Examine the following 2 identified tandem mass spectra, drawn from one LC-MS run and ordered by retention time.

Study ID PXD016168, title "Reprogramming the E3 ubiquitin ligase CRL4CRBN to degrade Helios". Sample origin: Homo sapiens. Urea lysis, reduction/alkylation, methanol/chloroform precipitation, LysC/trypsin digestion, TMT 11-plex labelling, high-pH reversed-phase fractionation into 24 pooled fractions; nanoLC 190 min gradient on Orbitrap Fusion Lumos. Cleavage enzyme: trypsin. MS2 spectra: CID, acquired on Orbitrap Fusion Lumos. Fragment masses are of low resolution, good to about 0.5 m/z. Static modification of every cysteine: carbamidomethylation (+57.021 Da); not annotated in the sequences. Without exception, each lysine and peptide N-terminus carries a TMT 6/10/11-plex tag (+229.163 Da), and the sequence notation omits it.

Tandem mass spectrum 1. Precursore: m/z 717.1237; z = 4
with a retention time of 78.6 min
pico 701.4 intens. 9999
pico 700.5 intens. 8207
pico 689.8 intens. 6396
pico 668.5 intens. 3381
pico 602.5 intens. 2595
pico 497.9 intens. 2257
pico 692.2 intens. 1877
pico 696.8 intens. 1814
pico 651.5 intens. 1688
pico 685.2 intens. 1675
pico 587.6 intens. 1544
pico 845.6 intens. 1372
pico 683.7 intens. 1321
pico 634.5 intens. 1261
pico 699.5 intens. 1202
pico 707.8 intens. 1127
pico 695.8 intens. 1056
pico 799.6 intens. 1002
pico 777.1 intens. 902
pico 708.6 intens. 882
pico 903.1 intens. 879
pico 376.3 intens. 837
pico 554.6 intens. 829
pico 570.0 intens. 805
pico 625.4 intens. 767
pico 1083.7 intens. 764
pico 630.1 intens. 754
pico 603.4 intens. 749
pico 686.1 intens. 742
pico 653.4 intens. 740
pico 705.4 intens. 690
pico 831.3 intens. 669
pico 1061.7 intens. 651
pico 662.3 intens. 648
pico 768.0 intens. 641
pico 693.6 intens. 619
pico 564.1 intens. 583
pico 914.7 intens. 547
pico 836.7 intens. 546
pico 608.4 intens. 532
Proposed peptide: KYEDICPSTHN(deam)M(ox)DVPNIK (confidence 95%)
Fragment annotation: y4 = 700.5, b13+++ = 689.8, b11+++ = 602.5, b4++ = 497.9, b12+++ = 651.5, b1 = 587.6, b10++ = 845.6, b6++ = 634.5, y10++ = 707.8, y5 = 799.6, b9++ = 777.1, b11++ = 903.1, y1 = 376.3, b5++ = 554.6, b14++ = 1083.7, y7 = 1061.7, b9-H2O++ = 768.0, y6 = 914.7, b10-H2O++ = 836.7

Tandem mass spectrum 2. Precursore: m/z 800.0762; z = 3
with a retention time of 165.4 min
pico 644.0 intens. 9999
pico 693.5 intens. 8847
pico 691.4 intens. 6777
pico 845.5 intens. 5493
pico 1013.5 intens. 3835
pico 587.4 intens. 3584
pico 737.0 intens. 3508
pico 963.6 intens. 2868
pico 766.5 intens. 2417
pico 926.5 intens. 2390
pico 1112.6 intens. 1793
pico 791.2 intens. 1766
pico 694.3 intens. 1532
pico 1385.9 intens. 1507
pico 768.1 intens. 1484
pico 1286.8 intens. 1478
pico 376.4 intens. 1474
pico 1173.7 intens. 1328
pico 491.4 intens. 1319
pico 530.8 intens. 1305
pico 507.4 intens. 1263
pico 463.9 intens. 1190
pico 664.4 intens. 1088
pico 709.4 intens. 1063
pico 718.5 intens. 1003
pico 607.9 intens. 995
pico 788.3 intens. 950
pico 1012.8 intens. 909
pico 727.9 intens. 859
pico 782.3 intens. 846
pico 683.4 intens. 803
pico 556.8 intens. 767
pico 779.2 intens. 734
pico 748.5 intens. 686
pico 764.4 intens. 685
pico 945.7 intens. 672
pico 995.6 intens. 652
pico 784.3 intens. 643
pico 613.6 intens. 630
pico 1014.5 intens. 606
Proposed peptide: FSPNSSNPIIVSCGW(diox)DK (confidence 90%)
Fragment annotation: b10++ = 644.0, b11++ = 693.5, y3-H2O = 691.4, b14++ = 845.5, y6 = 1013.5, b9++ = 587.4, b12++ = 737.0, b7 = 963.6, y4 = 766.5, y5 = 926.5, y7 = 1112.6, b11 = 1385.9, b10 = 1286.8, y1 = 376.4, b9 = 1173.7, y2 = 491.4, b8++ = 530.8, y6++ = 507.4, y5++ = 463.9, y3 = 709.4, y10++ = 718.5, b12-H2O++ = 727.9, y7++ = 556.8, y4-H2O = 748.5, y6-H2O = 995.6, y8++ = 613.6, y6 isotope = 1014.5